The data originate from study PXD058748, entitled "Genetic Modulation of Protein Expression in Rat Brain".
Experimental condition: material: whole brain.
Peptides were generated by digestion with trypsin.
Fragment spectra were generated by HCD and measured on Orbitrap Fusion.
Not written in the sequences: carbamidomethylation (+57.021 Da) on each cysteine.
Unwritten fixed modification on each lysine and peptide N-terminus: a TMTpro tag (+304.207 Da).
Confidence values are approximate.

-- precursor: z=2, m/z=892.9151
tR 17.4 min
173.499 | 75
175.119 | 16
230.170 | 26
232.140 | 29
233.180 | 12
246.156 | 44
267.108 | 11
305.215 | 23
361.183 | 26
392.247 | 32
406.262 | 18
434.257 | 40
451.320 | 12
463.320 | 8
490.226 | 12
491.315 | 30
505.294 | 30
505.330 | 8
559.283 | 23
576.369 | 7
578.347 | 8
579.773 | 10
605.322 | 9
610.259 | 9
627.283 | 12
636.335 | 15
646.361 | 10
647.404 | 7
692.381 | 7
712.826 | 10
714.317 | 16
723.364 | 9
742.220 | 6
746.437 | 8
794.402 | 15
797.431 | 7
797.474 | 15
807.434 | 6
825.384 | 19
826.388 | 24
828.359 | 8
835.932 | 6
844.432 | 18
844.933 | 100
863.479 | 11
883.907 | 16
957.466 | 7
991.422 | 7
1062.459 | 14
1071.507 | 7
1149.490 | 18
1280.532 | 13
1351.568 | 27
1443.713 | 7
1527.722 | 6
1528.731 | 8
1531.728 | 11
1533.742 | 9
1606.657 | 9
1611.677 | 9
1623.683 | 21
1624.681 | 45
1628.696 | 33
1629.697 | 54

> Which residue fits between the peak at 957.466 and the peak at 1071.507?
The spacing comes out at 114.041. That corresponds to asparagine (N), residue mass 114.043.

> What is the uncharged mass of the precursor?
(m/z − 1.00728) × 2 = 1783.816 Da.

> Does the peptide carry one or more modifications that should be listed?
None to report.

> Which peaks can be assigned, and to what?
175.12: y1
232.14: y2
305.22: cleaved tag
361.18: y3
406.26: a1
434.26: b1
490.23: y4
505.29: b2
610.26: y5-NH3
627.28: y5
636.34: b3
712.83: b10++
714.32: y6
723.36: b4
794.40: b5
828.36: y7
883.91: prec-H2O++
957.47: b6
991.42: y8
1062.46: y9
1071.51: b7
1149.49: y10
1280.53: y11
1351.57: y12

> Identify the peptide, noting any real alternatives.
EAMSAYNSHEEGR [99%]

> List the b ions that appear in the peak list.
b1, b2, b3, b4, b5, b6, b7 and b10.

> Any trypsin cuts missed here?
There are none.

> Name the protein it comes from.
Glycogen debranching enzyme (Agl, A6HVA9), residues 579 to 591.